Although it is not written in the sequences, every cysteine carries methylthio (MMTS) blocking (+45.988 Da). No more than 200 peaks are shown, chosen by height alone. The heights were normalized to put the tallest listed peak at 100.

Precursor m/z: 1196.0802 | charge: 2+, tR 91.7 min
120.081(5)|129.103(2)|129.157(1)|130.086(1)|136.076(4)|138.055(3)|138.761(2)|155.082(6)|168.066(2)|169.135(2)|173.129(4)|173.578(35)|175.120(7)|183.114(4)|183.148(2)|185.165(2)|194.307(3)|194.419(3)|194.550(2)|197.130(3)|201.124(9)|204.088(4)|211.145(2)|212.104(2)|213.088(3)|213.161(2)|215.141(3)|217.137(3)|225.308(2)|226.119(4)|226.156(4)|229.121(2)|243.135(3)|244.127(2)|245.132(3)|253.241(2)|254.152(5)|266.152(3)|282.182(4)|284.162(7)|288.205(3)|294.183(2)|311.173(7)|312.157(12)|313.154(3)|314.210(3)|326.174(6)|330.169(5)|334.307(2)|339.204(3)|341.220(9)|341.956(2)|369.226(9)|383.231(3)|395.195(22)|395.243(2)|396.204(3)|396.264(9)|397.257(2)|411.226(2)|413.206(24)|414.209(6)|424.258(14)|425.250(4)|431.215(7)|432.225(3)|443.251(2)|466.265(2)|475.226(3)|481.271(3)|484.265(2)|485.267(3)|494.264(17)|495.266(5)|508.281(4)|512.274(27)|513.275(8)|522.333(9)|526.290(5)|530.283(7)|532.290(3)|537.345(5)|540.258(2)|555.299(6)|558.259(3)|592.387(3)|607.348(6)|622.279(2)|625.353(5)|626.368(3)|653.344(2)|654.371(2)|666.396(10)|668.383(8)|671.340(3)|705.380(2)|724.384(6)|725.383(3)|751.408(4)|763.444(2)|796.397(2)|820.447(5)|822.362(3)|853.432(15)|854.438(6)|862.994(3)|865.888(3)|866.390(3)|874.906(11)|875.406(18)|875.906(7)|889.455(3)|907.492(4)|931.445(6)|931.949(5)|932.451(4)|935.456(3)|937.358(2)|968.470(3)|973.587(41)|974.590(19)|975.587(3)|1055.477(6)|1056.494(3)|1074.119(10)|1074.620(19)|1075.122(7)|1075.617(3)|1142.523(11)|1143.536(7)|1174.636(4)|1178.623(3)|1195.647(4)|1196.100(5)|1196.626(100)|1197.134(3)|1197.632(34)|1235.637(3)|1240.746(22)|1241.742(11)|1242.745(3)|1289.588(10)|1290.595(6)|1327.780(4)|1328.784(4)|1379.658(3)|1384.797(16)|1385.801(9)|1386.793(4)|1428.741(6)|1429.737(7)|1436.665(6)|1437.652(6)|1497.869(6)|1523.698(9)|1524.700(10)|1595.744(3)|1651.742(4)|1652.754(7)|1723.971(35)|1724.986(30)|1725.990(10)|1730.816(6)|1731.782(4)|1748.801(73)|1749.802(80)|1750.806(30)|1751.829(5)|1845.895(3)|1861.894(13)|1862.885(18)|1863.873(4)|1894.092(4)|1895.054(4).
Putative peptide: ETVTVLPGASFFSSDESFAMIR, very high, 99%
Modifications: none | Monoisotopic mass: 2390.1464 Da | Precursor mass error: -0.2 ppm | Protein: Succinyl-CoA:3-ketoacid coenzyme A transferase 1, mitochondrial (Oxct1, Q9D0K2) | Protein positions: 369-390 | Measured neutral mass: 2390.146 Da | Residues whose order the peaks leave open: E1-V3, G8-A9, S17-M20
Ion assignments:
120.081  immonium F
175.120  y(1)
213.088  b(2)-H2O
226.119  PGA internal
288.205  y(2)
312.157  b(3)-H2O
313.154  PGAS internal
314.210  TVL internal
330.169  b(3)
339.204  LPGA internal
413.206  b(4)-H2O
414.209  b(4)-H2O M+1
431.215  b(4)
512.274  b(5)-H2O
513.275  b(5)-H2O M+1
530.283  b(5)
625.353  b(6)-H2O
724.384  y(6)
725.383  y(6) M+1
853.432  y(7)
854.438  y(7) M+1
865.888  y(16)-H2O++
866.390  y(16)-H2O++ M+1
874.906  y(16)++
875.406  y(16)++ M+1
875.906  y(16)++ M+2
931.445  y(17)++
931.949  y(17)++ M+1
932.451  y(17)++ M+2
968.470  y(8)
1055.477  y(9)
1142.523  y(10)
1289.588  y(11)
1290.595  y(11) M+1
1436.665  y(12)
1523.698  y(13)
1524.700  y(13) M+1
1651.742  y(15)
1652.754  y(15) M+1
1730.816  y(16)-H2O
1731.782  y(16)-NH3
1748.801  y(16)
1749.802  y(16) M+1
1750.806  y(16) M+2
1861.894  y(17)
1862.885  y(17) M+1

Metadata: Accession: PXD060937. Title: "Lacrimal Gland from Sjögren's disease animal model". Origin (species): Mus musculus. Recorded for this sample: material: lacrimal gland; strain: NOR/LtJ (NOD-derived); health: Sjögren's disease model (dry eye); time: 38 weeks of age; extract: urea lysate, S-Trap tryptic digest. Digestion enzyme: trypsin. How were the spectra acquired? On Orbitrap Fusion ETD, using HCD.